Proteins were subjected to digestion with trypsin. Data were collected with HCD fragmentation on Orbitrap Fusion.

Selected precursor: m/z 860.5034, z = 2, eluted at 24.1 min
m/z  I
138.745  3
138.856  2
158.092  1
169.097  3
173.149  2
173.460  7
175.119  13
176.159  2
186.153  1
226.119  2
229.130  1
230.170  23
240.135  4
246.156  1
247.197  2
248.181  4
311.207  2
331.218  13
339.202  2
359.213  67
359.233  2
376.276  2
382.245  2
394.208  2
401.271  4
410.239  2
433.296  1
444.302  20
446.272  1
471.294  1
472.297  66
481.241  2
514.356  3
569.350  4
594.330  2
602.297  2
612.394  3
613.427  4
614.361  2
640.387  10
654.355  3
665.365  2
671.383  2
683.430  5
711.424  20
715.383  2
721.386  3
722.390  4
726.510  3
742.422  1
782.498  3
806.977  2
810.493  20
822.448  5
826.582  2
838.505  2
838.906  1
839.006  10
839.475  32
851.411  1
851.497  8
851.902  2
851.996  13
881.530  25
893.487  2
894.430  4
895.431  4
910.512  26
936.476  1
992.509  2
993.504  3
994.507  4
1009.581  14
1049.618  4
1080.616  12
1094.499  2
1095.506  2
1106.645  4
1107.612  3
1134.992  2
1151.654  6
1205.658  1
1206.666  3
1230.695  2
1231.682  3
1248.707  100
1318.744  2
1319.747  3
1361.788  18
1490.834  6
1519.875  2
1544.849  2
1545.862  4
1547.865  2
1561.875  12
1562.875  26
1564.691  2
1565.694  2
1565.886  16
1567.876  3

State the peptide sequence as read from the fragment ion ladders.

Precursor neutral mass is 1718.992 Da (m/z 860.5034, charge state 2+).

y ions, from the C-terminus, starting at water plus a proton (19.018):
y1 175.119: +156.101 = R
y2 246.156: +71.037 = A
y4 446.272: +200.116 = tentatively L/I + S, or T + V, order unknown
y6 614.361: +168.089 = tentatively A + P, order unknown
y7 671.383: +57.022 = G
y8 742.422: +71.039 = A
y9 839.475: +97.053 = P
y10 910.512: +71.037 = A
y11 1009.581: +99.069 = V
y12 1080.616: +71.035 = A
y13 1151.654: +71.038 = A
y14 1248.707: +97.053 = P
From the last y ion to the whole peptide (MH+): 471.29 = tentatively E + L/I, after taking off the terminal +229.16, order unknown

Start at 1.007 (a proton) and follow the b series from the N-terminus:
b1 359.213: +358.206 = E with the terminal +229.16
b2 472.297: +113.084 = L/I
b3 569.350: +97.053 = P
b4 640.387: +71.037 = A
b5 711.424: +71.037 = A
b6 810.493: +99.069 = V
b7 881.530: +71.037 = A
b9 1049.618: +168.088 = tentatively A + P, order unknown
b10 1106.645: +57.027 = G

Sequence with mass gaps: (tmt)-ELPAAVAPAG[168.089][200.116]AR. Any L could be I.

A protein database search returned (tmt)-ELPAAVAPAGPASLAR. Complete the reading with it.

168.089 = PA (calculated 168.090)
200.116 = SL (calculated 200.116)
The whole peptide comes to 1718.988 Da, against 1718.992 measured.

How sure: confident, 99%
Marked peaks: 1248.707: y14, 359.213: b1, 472.297: b2, 839.475: y9, 910.512: y10, 881.530: b7, 230.170: intact tag, 810.493: b6, 711.424: b5, 444.302: a2, 1009.581: y11, 851.996: p-17^2, 331.218: a1, 175.119: y1, 1080.616: y12, 640.387: b4, 851.497: p-18^2, 1151.654: y13, 822.448: y9-17, 683.430: a5, 1106.645: b10, 569.350: b3, 1049.618: b9, 240.135: internal PAA, 782.498: a6, 1231.682: y14-17, 612.394: a4, 169.097: internal PA, 654.355: y7-17, 410.239: internal PAAVA, 671.383: y7, 226.119: internal PAG, 614.361: y6, 893.487: y10-17, 339.202: internal PAAV, 1230.695: y14-18, 394.208: internal PAGPA, 481.241: internal PAGPAS, 158.092: y1-17, 446.272: y4, 229.130: y2-17, 246.156: y2, 742.422: y8